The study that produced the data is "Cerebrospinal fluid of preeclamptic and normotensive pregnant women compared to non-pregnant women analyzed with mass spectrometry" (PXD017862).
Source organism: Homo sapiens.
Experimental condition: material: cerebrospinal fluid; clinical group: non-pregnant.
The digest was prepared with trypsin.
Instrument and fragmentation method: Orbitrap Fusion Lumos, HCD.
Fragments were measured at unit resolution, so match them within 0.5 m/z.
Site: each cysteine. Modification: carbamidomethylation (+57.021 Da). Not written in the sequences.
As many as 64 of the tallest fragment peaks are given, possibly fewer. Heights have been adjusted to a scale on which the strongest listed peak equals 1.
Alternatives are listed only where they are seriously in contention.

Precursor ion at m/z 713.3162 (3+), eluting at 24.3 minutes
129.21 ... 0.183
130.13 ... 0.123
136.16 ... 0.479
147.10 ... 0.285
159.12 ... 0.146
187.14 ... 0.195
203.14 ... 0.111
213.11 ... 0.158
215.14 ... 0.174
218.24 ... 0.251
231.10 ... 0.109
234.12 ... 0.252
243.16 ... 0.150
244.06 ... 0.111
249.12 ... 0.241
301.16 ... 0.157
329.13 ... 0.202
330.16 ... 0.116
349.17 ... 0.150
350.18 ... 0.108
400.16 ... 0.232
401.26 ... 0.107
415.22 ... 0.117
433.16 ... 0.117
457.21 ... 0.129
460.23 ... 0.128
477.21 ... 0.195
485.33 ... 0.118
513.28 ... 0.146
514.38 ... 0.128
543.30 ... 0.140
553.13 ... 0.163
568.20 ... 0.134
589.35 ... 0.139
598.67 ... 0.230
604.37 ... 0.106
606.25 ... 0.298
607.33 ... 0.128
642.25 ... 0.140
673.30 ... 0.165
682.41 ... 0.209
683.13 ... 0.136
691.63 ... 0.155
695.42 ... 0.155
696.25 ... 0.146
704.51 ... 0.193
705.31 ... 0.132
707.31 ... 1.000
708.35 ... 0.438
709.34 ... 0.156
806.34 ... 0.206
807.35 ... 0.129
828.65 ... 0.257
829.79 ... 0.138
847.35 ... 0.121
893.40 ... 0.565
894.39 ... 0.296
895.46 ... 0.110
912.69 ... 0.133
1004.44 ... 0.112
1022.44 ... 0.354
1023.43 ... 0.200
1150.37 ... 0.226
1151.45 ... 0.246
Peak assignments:
* 147.10 = y1 +K
* 234.12 = y2 +S
* 349.17 = y3 +D
* 477.21 = y4 +Q
* 606.25 = y5 +E
* 707.31 = y6 +T
* 806.34 = y7 +V
* 893.40 = y8 +S
* 1022.44 = y9 +E
* 1151.45 = y10 +Q[Deamidated]
* 215.14 = b2 +VD
* 329.13 = b3 +N
* 400.16 = b4 +A
* 513.28 = b5 +L
* 642.25 = b6 +Q[Deamidated]
* 460.23 = y4-NH3
* 1004.44 = y9-H2O
* 187.14 = a2
* 301.16 = a3
* 485.33 = b10-H2O^2 or a5
* 607.33 = y5 iso1
* 708.35 = y6 iso1
* 807.35 = y7 iso1
* 894.39 = y8 iso1
* 1023.43 = y9 iso1
Candidate: VDNALQ[Deamidated]SGNSQ[Deamidated]ESVTEQDSK
Match confidence: 0.25
Lower-ranked matches: VDNALQ[Deamidated]SGN[Deamidated]SQESVTEQDSK (0.25); VDN[Deamidated]ALQSGNSQ[Deamidated]ESVTEQDSK (0.20); VDN[Deamidated]ALQSGN[Deamidated]SQESVTEQDSK (0.20)
Localization is not certain.